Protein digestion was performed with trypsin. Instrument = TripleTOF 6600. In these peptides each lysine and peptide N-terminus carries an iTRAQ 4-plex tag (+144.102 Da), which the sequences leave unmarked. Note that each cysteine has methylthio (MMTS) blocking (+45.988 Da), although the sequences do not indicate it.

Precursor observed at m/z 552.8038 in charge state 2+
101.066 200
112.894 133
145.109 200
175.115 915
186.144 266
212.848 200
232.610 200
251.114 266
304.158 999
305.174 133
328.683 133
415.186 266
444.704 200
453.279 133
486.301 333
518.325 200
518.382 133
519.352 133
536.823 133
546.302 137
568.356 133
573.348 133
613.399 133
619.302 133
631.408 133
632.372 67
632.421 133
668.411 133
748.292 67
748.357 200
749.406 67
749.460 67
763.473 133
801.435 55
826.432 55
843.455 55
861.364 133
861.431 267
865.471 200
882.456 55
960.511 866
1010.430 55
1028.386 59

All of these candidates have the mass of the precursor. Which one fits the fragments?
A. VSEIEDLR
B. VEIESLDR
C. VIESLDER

Best fit: C

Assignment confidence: very strong, 98%
Peak identities:
* 304.158 = y2
* 175.115 = y1
* 486.301 = b3
* 861.431 = y7
* 145.109 = cleaved tag
* 748.357 = y6
* 619.302 = y5
* 668.411 = b5-H2O
* 801.435 = b6